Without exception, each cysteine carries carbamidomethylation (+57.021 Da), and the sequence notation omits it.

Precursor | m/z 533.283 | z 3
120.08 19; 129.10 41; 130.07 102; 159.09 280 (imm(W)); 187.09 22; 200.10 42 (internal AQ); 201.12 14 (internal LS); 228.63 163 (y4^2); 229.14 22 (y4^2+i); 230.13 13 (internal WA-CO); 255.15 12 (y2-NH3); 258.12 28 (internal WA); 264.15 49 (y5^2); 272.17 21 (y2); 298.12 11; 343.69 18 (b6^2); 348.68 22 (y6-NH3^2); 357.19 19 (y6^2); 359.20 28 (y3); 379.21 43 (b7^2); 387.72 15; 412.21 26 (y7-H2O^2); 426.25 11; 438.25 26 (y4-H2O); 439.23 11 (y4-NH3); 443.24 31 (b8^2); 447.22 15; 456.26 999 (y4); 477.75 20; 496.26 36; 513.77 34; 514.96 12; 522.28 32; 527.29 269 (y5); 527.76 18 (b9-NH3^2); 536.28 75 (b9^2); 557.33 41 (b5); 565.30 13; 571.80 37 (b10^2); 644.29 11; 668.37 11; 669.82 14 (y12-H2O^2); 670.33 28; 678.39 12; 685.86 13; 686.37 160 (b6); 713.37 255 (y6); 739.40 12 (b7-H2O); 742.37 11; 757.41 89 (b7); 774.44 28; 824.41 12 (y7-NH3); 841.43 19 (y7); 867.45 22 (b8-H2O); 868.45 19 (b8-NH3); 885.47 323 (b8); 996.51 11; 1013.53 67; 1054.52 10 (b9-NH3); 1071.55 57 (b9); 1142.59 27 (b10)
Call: KLSDLEAQWAPSPR
How sure: 0.99
Molecular formula: C71H112N20O22; Backbone bonds with an ion: 8 of 13; Neutral mass: 1596.827 Da

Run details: Conditions of this sample: run type: standard. Peptide fragmentation: HCD. These are synthetic peptides, not a digest.